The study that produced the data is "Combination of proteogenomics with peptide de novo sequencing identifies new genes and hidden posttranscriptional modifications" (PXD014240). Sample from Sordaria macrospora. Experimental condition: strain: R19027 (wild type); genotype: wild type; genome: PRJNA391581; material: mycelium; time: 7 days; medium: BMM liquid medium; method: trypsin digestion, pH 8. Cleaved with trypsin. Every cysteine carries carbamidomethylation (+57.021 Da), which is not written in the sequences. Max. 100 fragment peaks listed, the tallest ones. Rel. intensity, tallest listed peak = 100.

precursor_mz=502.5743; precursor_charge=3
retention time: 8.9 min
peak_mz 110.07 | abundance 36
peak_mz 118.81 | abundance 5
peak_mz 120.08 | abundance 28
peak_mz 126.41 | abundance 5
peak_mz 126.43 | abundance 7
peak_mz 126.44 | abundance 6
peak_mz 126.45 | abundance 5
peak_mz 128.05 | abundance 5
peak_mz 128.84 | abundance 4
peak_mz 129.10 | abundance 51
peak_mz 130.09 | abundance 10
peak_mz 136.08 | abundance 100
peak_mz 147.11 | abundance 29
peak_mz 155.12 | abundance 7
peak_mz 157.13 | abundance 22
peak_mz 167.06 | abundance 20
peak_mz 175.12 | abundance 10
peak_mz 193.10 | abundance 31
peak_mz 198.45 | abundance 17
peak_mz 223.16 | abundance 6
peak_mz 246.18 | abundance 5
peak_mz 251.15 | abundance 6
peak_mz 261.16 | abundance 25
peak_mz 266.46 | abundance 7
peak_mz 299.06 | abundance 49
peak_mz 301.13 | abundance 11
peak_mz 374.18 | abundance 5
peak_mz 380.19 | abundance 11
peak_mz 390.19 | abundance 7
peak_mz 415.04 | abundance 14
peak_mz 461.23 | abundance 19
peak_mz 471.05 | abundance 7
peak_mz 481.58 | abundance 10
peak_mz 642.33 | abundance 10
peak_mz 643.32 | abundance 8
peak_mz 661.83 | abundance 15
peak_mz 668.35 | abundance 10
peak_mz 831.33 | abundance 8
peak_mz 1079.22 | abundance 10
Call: LEHYVQQM(ox)AEGGK
P(correct): 99%
Modifications: oxidation on M8
Formula: C64H100N18O22S
Error: +2.0 ppm
Protein's organism: Sordaria macrospora
Neutral mass: 1504.701 Da
Residues whose order the peaks leave open: L1-H3, Y4-V5, Q6-M8
Fragment ions: 110.07 H immonium | 129.10 y1-18 | 130.09 y1-17 | 136.08 Y immonium | 147.11 y1 | 261.16 y3 | 380.19 b3 | 390.19 y4 | 461.23 y5 | 642.33 b5